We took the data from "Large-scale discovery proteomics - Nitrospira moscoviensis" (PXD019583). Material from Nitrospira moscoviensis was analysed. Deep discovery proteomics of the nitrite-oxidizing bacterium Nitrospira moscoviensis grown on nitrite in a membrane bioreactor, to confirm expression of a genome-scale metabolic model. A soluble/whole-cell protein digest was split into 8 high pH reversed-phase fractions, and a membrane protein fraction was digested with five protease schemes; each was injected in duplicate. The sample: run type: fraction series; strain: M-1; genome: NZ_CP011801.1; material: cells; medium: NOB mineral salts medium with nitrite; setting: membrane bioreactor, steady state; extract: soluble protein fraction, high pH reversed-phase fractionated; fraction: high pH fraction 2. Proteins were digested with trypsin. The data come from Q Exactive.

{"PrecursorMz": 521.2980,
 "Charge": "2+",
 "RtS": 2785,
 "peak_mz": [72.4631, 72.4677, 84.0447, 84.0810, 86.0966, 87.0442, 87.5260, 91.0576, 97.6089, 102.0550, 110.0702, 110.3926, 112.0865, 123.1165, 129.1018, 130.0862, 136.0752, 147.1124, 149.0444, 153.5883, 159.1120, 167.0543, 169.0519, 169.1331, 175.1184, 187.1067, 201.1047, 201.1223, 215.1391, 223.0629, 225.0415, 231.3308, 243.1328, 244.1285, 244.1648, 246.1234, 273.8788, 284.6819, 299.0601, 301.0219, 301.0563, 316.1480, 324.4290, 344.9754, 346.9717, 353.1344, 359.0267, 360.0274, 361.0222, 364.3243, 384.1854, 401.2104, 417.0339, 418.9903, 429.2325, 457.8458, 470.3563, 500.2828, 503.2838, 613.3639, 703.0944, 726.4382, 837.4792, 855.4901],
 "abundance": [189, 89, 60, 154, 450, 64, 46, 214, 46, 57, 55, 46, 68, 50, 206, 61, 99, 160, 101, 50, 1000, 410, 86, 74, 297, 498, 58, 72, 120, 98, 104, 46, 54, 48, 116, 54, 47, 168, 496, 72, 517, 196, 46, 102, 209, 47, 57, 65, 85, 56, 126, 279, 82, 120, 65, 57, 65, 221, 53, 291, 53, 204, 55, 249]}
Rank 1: SVELLVPER (confident, 99%)
PTMs: none
Theoretical neutral mass: 1040.5866 Da
Precursor mass error: -5.0 ppm
Matched intensity: 45%
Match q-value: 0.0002
Taxon: Nitrospira moscoviensis
Observed mass: 1040.581 Da
Order not shown by the fragments: S1-V2, P7-E8
Fragment annotation: 84.0447 -> imm(E-H2O) | 86.0966 -> imm(L/I) | 102.0550 -> imm(E) | 112.0865 -> imm(R-NH3) | 159.1120 -> a2 | 175.1184 -> y1 | 187.1067 -> b2 | 215.1391 -> internal EL-CO | 243.1328 -> internal EL | 316.1480 -> b3 | 384.1854 -> y3-NH3 | 401.2104 -> y3 | 429.2325 -> b4 | 500.2828 -> y4 | 613.3639 -> y5 | 726.4382 -> y6 | 837.4792 -> y7-H2O | 855.4901 -> y7